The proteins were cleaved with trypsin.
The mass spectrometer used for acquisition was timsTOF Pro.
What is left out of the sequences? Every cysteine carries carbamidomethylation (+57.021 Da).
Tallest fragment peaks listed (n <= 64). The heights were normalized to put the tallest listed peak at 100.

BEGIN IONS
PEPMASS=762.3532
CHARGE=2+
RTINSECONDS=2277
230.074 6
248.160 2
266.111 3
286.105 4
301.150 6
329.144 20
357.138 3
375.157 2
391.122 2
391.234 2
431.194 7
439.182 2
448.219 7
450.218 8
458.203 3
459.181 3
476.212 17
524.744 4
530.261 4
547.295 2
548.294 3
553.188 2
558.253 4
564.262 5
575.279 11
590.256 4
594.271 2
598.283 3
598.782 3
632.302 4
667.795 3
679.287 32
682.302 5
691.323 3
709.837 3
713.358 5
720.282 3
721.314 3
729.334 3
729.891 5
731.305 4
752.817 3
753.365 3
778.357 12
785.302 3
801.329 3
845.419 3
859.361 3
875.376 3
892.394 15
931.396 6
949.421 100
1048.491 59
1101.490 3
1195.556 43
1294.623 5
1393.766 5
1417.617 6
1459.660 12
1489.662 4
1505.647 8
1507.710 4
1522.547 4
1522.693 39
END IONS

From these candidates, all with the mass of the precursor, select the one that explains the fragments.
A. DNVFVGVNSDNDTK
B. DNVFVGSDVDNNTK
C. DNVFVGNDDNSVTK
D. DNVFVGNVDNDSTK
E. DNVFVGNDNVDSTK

(D)

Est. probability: 0.99
Labelled peaks: {"y9": 949.421, "y10": 1048.491, "y11": 1195.556, "y6": 679.287, "b3": 329.144, "b4": 476.212, "y8": 892.394, "y7": 778.357, "b5": 575.279, "y4": 450.218, "a4": 448.219, "b2": 230.074, "a3": 301.150, "y9-H2O": 931.396, "y5": 564.262, "y12": 1294.623, "y10²⁺": 524.744, "b6": 632.302, "b5-NH3": 558.253, "b4-H2O": 458.203, "y8-NH3": 875.376, "b8": 845.419, "y11²⁺ isotope": 598.782, "b4-NH3": 459.181, "y11²⁺": 598.283, "y2": 248.160}